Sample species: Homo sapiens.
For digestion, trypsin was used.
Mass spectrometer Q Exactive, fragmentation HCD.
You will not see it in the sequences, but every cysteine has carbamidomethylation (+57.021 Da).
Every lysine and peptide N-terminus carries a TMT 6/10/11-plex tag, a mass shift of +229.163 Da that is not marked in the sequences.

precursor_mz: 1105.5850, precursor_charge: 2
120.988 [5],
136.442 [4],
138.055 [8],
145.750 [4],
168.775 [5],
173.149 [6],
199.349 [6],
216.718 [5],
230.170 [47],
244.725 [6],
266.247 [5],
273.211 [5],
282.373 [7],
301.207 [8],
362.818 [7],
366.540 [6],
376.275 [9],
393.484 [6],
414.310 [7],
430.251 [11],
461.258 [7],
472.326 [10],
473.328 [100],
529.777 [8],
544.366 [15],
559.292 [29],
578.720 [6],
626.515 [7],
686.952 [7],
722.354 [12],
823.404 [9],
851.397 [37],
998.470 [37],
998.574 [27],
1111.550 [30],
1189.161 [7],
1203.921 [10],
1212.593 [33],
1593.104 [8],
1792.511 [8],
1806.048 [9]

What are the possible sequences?
AEEYEFLTPVEEAPK [very high, 99%]

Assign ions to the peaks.
473.328  y2
230.170  whole tag
851.397  b5
998.470  b6
1212.593  b8
1111.550  b7
559.292  b3
998.574  y7
544.366  y3
722.354  b4
430.251  b2
376.275  y1
823.404  a5
301.207  b1
273.211  a1

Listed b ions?
b1, b2, b3, b4, b5, b6, b7 and b8.

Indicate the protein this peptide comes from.
Rho GDP-dissociation inhibitor 1 (ARHGDIA, P52565), residues 153 to 167.